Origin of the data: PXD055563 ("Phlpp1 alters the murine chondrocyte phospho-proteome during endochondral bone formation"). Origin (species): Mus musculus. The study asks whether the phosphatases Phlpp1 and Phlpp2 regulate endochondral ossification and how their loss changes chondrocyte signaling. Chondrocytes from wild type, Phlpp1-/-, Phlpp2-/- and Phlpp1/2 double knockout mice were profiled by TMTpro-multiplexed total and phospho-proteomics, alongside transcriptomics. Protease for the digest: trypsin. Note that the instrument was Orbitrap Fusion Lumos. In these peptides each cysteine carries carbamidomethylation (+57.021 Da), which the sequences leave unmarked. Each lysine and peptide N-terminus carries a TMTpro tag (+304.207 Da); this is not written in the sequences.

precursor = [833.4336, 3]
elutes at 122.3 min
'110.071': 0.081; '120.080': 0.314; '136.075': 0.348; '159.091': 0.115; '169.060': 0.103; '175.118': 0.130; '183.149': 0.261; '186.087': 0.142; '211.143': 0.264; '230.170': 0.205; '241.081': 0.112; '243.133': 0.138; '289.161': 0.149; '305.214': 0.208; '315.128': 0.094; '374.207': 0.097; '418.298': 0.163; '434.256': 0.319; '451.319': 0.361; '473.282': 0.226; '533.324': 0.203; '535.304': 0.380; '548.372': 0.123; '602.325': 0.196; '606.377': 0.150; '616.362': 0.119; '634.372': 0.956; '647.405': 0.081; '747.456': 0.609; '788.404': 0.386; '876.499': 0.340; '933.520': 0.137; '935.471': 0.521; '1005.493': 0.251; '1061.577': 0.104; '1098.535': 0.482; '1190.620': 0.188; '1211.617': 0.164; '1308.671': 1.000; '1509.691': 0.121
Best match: ETVLEGQEPLYFWEALGGR (confidence 0.99)
Modifications: only the fixed ones
Calculated mass: 2497.2814 Da
Backbone bonds with an ion: 16 of 18
Protein: Villin-like protein (Vill, Q91YD6)
Location: 576-594
Species: Mus musculus
Fragment ions: 1308.67 y11 | 634.37 b3 | 747.46 b4 | 935.47 y8 | 1098.54 y9 | 788.40 y7 | 535.30 b2 | 136.08 imm. Y | 876.50 b5 | 434.26 b1 | 120.08 imm. F | 211.14 int. PL | 183.15 int. PL-CO | 473.28 y5 | 305.21 cleaved tag | 602.33 y6 | 1190.62 b8 | 1211.62 y10 | 606.38 a3 | 289.16 y3 | 186.09 int. GQ | 243.13 int. LE | 933.52 b6 | 175.12 y1 | 616.36 b3-H2O | 159.09 imm. W | 1061.58 b7 | 374.21 int. PLY | 315.13 int. EGQ